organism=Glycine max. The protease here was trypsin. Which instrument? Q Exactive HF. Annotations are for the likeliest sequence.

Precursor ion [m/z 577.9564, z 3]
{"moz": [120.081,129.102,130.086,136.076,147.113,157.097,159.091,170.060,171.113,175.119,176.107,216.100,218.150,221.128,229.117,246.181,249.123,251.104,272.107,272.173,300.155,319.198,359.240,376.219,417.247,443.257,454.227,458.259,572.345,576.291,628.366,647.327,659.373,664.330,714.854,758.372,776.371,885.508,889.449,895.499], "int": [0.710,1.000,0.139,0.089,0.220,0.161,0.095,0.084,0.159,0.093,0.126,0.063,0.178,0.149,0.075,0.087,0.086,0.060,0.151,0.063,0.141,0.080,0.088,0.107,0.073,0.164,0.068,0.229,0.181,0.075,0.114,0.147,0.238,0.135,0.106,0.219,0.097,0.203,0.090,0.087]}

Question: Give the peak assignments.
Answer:
120.081 immonium F
129.102 a(2)
130.086 y(1)-NH3
147.113 y(1)
157.097 b(2)
218.150 y(2)
221.128 int(FT-CO)
249.123 int(FT)
376.219 y(4)
458.259 y(5)-NH3
572.345 y(6)
659.373 y(7)
664.330 y(13)^2
714.854 y(14)^2
895.499 y(9)

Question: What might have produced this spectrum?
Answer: GVFTSESEHVSPVSAAK
How sure: 99%

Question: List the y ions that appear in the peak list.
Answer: y1, y2, y4, y6, y7, y9, y13 and y14.